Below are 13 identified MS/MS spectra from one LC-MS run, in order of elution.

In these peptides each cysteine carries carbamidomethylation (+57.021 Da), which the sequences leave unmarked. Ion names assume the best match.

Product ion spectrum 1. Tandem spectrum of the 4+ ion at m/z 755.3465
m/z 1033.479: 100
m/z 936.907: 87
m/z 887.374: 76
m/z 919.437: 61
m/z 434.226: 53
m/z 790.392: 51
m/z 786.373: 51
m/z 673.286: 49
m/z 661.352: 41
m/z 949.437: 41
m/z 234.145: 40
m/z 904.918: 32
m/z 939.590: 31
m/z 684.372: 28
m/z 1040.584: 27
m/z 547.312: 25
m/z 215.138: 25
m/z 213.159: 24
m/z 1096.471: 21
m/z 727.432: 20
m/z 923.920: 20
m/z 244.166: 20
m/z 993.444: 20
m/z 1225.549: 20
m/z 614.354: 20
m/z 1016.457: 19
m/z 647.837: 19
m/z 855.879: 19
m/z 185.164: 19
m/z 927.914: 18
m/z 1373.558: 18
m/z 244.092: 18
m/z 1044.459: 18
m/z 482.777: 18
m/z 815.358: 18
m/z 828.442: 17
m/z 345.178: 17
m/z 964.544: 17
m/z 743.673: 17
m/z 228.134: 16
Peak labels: 234.145: y2 +SK, 434.226: y4 +AE, 547.312: y5 +I, 661.352: y6 +N, 790.392: y7 +E, 919.437: y8 +E, 1033.479: y9 +N, 673.286: b6, 786.373: b7 +L, 949.437: b8 +Y, 1096.471: b9 +M[+15.9949], 887.374: b15 2+, 936.907: b16 2+ +V, 993.444: b17 2+ +I, 345.178: y3-H2O, 1016.457: y9-NH3, 185.164: internal VI-CO, 213.159: internal VI, 228.134: internal IN, 244.092: internal NE
Proposed peptides: {"TREGNDLYM[+15.9949]EM[+15.9949]KESGVINEENIAESK": "99%"}
Calculated monoisotopic mass: 3017.3594 Da | Precursor mass error: -0.8 ppm

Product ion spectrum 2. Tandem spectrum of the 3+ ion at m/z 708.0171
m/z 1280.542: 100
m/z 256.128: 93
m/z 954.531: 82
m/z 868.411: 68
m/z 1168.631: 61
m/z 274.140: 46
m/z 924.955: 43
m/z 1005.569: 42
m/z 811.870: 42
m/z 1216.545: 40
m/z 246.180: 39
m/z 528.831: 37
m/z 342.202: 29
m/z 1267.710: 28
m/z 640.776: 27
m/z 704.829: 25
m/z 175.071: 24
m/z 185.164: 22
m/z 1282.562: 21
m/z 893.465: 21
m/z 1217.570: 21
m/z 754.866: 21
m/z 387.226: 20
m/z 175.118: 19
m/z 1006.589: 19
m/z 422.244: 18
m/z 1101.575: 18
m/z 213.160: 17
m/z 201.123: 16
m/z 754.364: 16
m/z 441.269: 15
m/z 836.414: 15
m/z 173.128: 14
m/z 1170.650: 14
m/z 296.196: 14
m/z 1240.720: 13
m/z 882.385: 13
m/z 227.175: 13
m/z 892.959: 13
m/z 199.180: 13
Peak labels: 422.244: y3 +M[+15.9949]KK, 882.385: y7, 1280.542: y10 +PWD, 640.776: y10 2+, 704.829: y11 2+ +K, 754.364: y12 2+ +V, 811.870: y13 2+ +D, 868.411: y14 2+ +L, 924.955: y15 2+ +L, 175.071: b2 +SS, 274.140: b3 +V, 387.226: b4 +L, 1216.545: y10-CH4SO, 836.414: y14-CH4SO 2+, 892.959: y15-CH4SO 2+, 256.128: b3-H2O, 185.164: internal VL-CO, 199.180: internal LL-CO, 213.160: internal VL, 227.175: internal LL, 342.202: internal LLD, 441.269: internal VLLD, 754.866: y12 2+ isotope, 893.465: y15-CH4SO 2+ isotope
Proposed peptides: {"SSVLLDVKPWDDETDM[+15.9949]KK": "95%", "SSVILDVKPWDDETDM[+15.9949]KK": "5%"}
I/L variants: identical fragment masses.
Calculated monoisotopic mass: 2121.0300 Da | Precursor mass error: -0.2 ppm

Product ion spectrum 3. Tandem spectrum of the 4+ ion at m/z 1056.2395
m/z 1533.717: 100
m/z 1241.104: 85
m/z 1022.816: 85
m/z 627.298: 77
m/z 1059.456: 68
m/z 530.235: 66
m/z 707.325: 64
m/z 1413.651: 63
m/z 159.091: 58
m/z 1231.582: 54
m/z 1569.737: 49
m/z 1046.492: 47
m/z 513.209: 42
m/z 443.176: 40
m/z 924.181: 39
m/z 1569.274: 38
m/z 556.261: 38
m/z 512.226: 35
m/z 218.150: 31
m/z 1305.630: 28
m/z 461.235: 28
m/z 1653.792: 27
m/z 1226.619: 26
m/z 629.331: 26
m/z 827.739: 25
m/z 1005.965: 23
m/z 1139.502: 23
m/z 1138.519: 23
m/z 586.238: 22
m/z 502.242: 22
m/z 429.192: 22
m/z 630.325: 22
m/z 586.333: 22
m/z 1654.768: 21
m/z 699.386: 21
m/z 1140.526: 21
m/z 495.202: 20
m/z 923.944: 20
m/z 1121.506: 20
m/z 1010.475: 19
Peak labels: 218.150: y2 +AK, 461.235: y5 +AGD, 1059.456: y11, 1413.651: y14 +PEK, 707.325: y14 2+, 1241.104: y24 2+, 827.739: y24 3+, 1305.630: y25 2+ +E, 1533.717: y29 2+, 1022.816: y29 3+, 1046.492: y30 3+ +A, 1231.582: y35 3+, 429.192: b4, 530.235: b5 +T, 627.298: b6 +P, 512.226: b5-H2O, 513.209: b5-NH3, 1138.519: b11-H2O, 1139.502: b11-NH3, 502.242: a5, 443.176: internal PTDE, 556.261: internal PTDEI, 586.238: internal PETEE, 159.091: immonium W
Proposed peptides: {"ANWGTPTDEIAPETEEPVTEGEKIVDPEKPAGEEDAGDAK": "90%"}
Calculated monoisotopic mass: 4220.9397 Da | Precursor mass error: -2.6 ppm

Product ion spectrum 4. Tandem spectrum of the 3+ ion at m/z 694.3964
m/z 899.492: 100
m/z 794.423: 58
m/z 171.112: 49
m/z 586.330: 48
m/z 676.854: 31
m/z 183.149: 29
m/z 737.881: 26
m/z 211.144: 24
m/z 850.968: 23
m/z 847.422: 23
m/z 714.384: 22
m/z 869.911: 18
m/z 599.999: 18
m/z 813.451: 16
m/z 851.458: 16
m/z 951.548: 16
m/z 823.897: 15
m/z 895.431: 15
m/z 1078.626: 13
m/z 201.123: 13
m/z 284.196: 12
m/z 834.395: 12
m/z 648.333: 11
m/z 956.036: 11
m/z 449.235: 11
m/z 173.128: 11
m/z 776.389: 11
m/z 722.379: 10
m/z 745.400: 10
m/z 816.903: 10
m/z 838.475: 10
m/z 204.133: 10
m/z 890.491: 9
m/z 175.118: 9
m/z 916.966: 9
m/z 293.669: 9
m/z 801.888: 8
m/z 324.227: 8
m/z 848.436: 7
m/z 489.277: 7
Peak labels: 204.133: y2 +GK, 449.235: y5 +SGT, 648.333: y7 +AQ, 776.389: y8 +Q, 847.422: y9 +A, 737.881: y15 2+, 794.423: y16 2+ +I, 850.968: y17 2+ +I, 899.492: y18 2+ +P, 599.999: y18 3+, 956.036: y19 2+ +L, 171.112: b2 +AV, 284.196: b3 +L, 890.491: y18-H2O 2+, 173.128: internal IS-CO, 183.149: internal LP-CO, 201.123: internal IS, 211.144: internal LP, 324.227: internal LPI
Proposed peptides: {"AVLPIISGRDVIAQAQSGTGK": "99%"}
Calculated monoisotopic mass: 2080.1641 Da | Precursor mass error: +1.6 ppm

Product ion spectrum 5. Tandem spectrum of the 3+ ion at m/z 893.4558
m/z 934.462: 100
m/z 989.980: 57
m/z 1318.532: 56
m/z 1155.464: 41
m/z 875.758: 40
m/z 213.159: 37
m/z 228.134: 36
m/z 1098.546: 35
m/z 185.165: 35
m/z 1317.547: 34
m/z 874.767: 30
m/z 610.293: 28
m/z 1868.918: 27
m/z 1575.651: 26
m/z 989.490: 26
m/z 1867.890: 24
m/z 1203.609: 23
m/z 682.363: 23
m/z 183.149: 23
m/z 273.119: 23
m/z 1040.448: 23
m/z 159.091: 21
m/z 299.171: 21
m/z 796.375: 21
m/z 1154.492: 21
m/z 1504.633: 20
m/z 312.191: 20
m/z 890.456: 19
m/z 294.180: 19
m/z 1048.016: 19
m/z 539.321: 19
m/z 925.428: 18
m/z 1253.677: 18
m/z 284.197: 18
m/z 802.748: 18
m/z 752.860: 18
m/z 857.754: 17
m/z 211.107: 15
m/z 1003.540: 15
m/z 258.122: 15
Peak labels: 890.456: y9, 1003.540: y10 +L, 1253.677: y12 +LH, 1867.890: y18, 934.462: y18 2+, 1048.016: y20 2+ +VQ, 1098.546: y21 2+ +T, 1203.609: y23 2+ +PL, 802.748: y23 3+, 273.119: b3 +SGQ, 989.490: y19-H2O 2+, 989.980: y19-NH3 2+, 294.180: internal PLT-H2O, 312.191: internal PLT
Proposed peptides: {"SGQPLTVQPGDDMVLHLSQASLGEAK": "90%"}
Calculated monoisotopic mass: 2677.3381 Da | Precursor mass error: +2.8 ppm
Looks chimeric with: VIAWYDNEWGYSQR (2+, m/z 893.91): 213.159: b2, 284.197: b3, 610.293: y5, 796.375: y6, 1317.547: y10

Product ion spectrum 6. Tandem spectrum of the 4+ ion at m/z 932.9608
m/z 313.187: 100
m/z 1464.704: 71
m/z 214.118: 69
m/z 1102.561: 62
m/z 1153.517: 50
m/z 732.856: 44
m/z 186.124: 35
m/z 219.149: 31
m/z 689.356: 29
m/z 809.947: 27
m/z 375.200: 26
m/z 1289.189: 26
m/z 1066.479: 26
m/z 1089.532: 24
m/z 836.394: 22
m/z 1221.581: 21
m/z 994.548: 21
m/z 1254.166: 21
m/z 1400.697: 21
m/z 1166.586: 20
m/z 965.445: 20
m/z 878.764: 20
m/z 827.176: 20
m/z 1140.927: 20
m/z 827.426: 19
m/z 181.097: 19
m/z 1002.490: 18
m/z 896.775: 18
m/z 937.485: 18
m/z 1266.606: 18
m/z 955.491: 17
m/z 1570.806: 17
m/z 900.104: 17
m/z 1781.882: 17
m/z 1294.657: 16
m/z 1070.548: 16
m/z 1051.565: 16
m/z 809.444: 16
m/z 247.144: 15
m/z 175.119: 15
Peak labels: 175.119: y1 +R, 689.356: y6, 836.394: y7 +M[+15.9949], 965.445: y8 +E, 1066.479: y9 +T, 1153.517: y10 +S, 1266.606: y11 +L, 1464.704: y13 +PT, 732.856: y13 2+, 247.144: b2 +FV, 375.200: b3 +Q, 1002.490: y9-CH4SO, 1400.697: y13-CH4SO, 219.149: a2
Proposed peptides: {"FVQAGSEVSALLGRM[+15.9949]PSAVGYQPTLSTEM[+15.9949]GSLQER": "90%"}
Calculated monoisotopic mass: 3727.8186 Da | Precursor mass error: -1.2 ppm

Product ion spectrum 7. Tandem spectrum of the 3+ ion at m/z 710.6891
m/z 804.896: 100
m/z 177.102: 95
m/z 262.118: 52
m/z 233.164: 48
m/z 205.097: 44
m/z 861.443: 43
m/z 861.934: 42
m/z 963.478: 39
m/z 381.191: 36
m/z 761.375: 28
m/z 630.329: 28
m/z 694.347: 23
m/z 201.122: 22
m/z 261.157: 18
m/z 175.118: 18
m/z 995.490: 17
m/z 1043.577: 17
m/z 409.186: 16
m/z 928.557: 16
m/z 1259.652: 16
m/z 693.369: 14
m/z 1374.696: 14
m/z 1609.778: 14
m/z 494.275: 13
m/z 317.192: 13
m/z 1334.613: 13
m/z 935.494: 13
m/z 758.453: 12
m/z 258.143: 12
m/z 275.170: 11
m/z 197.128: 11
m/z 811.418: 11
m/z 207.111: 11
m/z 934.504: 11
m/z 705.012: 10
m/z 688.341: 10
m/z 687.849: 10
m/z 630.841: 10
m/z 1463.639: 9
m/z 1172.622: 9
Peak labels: 275.170: y2 +QK, 758.453: y6, 928.557: y8 +AV, 1043.577: y9 +D, 1172.622: y10 +E, 1259.652: y11 +S, 630.329: y11 2+, 1374.696: y12 +D, 687.849: y12 2+, 761.375: y13 2+ +F, 804.896: y14 2+ +S, 861.443: y15 2+ +I, 963.478: y17 2+ +GF, 205.097: b2 +GF, 262.118: b3 +G, 409.186: b4 +F, 258.143: y2-NH3, 177.102: a2, 381.191: a4, 705.012: parent-NH3 3+, 201.122: internal IS, 233.164: internal FI-CO, 261.157: internal FI
Proposed peptides: {"GFGFISFDSEDAVDRVLQK": "99%"}
Calculated monoisotopic mass: 2129.0429 Da | Precursor mass error: +1.2 ppm

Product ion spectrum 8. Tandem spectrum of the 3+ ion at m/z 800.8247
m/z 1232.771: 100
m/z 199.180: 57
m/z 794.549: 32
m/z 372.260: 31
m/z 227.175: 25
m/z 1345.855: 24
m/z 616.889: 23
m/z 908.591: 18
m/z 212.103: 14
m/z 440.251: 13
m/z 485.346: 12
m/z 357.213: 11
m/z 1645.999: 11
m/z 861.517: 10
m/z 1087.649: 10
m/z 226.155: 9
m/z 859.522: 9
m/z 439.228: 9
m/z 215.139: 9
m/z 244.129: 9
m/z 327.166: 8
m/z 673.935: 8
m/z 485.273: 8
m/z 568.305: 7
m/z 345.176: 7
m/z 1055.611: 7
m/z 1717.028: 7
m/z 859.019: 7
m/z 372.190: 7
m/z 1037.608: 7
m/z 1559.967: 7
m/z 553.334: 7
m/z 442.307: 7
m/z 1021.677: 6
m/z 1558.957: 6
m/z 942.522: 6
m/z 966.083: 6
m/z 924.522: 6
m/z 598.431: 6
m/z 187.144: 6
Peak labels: 372.260: y3 +PKK, 485.346: y4 +L, 598.431: y5 +L, 794.549: y7 +PV, 908.591: y8 +N, 1021.677: y9 +I, 1232.771: y11 +PN, 616.889: y11 2+, 1345.855: y12 +L, 1558.957: y15 +GGV, 1645.999: y16 +S, 1717.028: y17 +A, 859.019: y17 2+, 966.083: y19 2+ +TI, 1087.649: y22 2+ +SGV, 227.175: b2 +LL, 1055.611: b12, 553.334: b6-H2O, 199.180: a2, 187.144: internal TI-CO, 212.103: internal PN, 215.139: internal TI, 226.155: internal PK, 244.129: internal SGV, 345.176: internal SGVT, 357.213: internal LSGV, 439.228: internal PNIN, 859.522: y17 2+ isotope, 1559.967: y15 isotope
Proposed peptides: {"LLSGVTIASGGVLPNINPVLLPKK": "99%"}
Calculated monoisotopic mass: 2399.4516 Da | Precursor mass error: +0.3 ppm

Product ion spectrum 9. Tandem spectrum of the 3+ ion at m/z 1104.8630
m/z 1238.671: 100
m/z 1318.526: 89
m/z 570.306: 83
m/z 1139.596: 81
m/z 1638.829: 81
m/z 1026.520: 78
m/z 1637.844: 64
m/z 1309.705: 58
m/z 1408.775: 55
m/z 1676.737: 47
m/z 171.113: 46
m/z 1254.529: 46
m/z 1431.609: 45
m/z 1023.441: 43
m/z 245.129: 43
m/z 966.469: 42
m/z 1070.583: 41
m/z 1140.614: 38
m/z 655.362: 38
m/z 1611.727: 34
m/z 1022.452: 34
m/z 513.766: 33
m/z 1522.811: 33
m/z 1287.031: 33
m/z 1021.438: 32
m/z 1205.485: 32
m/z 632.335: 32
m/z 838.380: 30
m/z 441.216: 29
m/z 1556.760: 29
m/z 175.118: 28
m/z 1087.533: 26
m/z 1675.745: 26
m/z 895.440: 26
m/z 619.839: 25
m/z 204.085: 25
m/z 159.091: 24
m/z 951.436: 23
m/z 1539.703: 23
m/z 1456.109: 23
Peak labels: 441.216: y3 +M[+15.9949]FK, 1318.526: y10, 1431.609: y11 +I, 1675.745: y13 +PF, 838.380: y13 2+, 171.113: b2 +VA, 1026.520: b9, 513.766: b9 2+, 1139.596: b10 +L, 570.306: b10 2+, 1238.671: b11 +V, 619.839: b11 2+, 1309.705: b12 +A, 655.362: b12 2+, 1408.775: b13 +V, 1522.811: b14 +N, 1637.844: b15 +D, 1254.529: y10-CH4SO, 1611.727: y13-CH4SO, 245.129: internal PF, 1676.737: y13 isotope
Proposed peptides: {"VALQRDDVELVAVNDPFISTDYM[+15.9949]TYM[+15.9949]FK": "90%"}
Calculated monoisotopic mass: 3311.5730 Da | Precursor mass error: -1.8 ppm

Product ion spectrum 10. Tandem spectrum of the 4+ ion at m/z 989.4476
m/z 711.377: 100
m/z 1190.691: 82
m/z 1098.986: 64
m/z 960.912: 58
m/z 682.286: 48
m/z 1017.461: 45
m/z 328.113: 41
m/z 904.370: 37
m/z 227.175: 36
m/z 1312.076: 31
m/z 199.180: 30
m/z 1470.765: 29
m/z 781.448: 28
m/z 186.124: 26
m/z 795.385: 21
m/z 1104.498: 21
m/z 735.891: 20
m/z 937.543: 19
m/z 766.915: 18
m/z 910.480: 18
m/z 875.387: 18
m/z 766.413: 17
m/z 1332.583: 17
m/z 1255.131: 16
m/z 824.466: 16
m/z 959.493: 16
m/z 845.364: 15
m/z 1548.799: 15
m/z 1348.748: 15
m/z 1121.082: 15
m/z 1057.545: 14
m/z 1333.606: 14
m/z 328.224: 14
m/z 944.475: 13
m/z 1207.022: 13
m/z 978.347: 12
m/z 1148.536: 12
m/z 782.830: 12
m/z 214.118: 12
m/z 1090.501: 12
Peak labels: 682.286: y5, 795.385: y6 +L, 1104.498: y9 +GHD, 782.830: y13 2+, 904.370: y15 2+ +DQ, 960.912: y16 2+ +L, 1017.461: y17 2+ +I, 1098.986: y18 2+ +Y, 1148.536: y19 2+ +V, 1312.076: y22 2+ +PDD, 227.175: b2 +LI, 328.224: b3 +T, 781.448: b8, 910.480: b9 +E, 1057.545: b10 +F, 199.180: a2, 328.113: internal PDD
Proposed peptides: {"LITPEGAVEFDCPDDVYILDQAEEMGHDLPYSCR": "90%"}
Calculated monoisotopic mass: 3953.7434 Da | Precursor mass error: +4.5 ppm

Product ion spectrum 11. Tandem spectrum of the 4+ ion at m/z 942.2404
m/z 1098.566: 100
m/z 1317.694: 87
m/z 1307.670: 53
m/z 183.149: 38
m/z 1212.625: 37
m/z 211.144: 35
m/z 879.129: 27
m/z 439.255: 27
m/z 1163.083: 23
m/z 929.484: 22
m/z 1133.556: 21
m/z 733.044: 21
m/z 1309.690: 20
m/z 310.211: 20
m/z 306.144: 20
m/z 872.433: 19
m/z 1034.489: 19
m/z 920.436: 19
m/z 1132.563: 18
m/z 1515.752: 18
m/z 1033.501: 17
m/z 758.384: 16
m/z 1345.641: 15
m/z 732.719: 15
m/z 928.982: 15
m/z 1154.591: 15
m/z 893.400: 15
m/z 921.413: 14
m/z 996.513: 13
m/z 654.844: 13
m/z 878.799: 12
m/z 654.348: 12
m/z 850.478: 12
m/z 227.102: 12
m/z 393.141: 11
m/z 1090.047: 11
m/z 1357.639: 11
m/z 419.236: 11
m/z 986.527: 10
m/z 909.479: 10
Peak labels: 850.478: y7, 1515.752: y13, 758.384: y13 2+, 872.433: y15 2+ +LD, 928.982: y16 2+ +L, 1098.566: y19 2+ +PEI, 732.719: y19 3+, 1163.083: y20 2+ +E, 1212.625: y21 2+ +V, 1317.694: y23 2+ +PI, 878.799: y23 3+, 306.144: b3 +YAA, 419.236: b4 +I, 1033.501: b10, 1132.563: b11 +V, 1090.047: y19-NH3 2+, 1154.591: y20-NH3 2+, 183.149: internal PI-CO, 211.144: internal PI, 227.102: internal EP, 310.211: internal LVP, 439.255: internal PIVE, 879.129: y23 3+ isotope, 929.484: y16 2+ isotope
Proposed peptides: {"YAAISQDNGLVPIVEPEILLDGEHNIDRTFEVAK": "90%"}
Calculated monoisotopic mass: 3764.9261 Da | Precursor mass error: +1.7 ppm

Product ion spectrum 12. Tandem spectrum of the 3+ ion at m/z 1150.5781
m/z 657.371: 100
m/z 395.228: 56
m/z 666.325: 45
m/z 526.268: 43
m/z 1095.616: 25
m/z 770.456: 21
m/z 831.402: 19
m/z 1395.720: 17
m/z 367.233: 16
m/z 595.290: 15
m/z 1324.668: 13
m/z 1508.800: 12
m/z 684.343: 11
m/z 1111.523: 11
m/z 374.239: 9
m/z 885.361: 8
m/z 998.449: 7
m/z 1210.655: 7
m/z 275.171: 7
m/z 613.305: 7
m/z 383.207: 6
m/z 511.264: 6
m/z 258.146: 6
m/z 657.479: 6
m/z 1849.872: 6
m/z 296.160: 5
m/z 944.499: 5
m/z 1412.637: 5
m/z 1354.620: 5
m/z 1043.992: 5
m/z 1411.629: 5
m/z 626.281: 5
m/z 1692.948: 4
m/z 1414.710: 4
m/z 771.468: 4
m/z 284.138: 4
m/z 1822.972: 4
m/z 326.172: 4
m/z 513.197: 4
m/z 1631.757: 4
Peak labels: 275.171: y2 +QK, 374.239: y3 +V, 657.371: y5 +PW, 770.456: y6 +L, 1095.616: y9 +PEV, 1210.655: y10 +D, 1324.668: y11 +N, 1395.720: y12 +A, 1508.800: y13 +L, 1692.948: y15 +AL, 296.160: b3 +[-17.0265]-QLA, 395.228: b4 +V, 526.268: b5 +M, 613.305: b6 +S, 684.343: b7 +A, 831.402: b8 +F, 944.499: b9 +I, 258.146: y2-NH3, 595.290: b6-H2O, 666.325: b7-H2O, 367.233: a4, 284.138: internal PW, 326.172: internal PEV, 383.207: internal PWV, 511.264: internal PWVQ
Proposed peptides: {"[-17.0265]-QLAVMSAFIGPDQDATEALLANDPEVLPWVQK": "99%"}
Calculated monoisotopic mass: 3448.7225 Da | Precursor mass error: -2.9 ppm

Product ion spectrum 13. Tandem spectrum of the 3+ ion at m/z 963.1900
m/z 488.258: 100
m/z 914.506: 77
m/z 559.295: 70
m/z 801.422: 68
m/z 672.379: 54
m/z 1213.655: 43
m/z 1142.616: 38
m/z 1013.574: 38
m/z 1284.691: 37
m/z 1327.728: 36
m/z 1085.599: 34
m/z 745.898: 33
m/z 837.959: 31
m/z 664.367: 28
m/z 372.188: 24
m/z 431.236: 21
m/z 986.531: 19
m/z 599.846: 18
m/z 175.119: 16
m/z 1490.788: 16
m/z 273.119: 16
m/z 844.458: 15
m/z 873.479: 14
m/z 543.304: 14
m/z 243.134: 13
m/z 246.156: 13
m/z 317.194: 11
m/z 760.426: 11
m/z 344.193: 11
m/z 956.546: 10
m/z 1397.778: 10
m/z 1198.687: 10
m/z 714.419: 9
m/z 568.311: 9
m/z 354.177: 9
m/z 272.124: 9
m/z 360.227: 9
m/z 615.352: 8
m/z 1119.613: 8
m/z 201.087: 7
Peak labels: 175.119: y1 +R, 246.156: y2 +A, 317.194: y3 +A, 431.236: y4 +N, 488.258: y5 +G, 559.295: y6 +A, 672.379: y7 +L, 801.422: y8 +E, 914.506: y9 +L, 1013.574: y10 +V, 1142.616: y11 +E, 1213.655: y12 +A, 1284.691: y13 +A, 1397.778: y14 +L, 372.188: b5, 568.311: b7 +PV, 844.458: b9 +YL, 986.531: b11 +AA, 1085.599: b12 +V, 1198.687: b13 +L, 1327.728: b14 +E, 1490.788: b15 +Y, 354.177: b5-H2O, 344.193: a5, 201.087: internal AE, 243.134: internal LE, 272.124: internal AAE, 273.119: internal GSGA, 615.352: internal PVYLAA
Proposed peptides: {"VGSGAPVYLAAVLEYLAAEVLELAGNAAR": "99%"}
Calculated monoisotopic mass: 2886.5491 Da | Precursor mass error: -0.3 ppm

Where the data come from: organism=Nicotiana benthamiana. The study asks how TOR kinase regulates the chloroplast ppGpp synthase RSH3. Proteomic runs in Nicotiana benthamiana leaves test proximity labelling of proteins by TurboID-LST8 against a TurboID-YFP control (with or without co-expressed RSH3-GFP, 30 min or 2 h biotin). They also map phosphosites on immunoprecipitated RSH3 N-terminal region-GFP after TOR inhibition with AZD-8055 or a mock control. Experimental condition: material: leaf. Protein digestion was performed with trypsin. Acquisition: HCD on Q Exactive.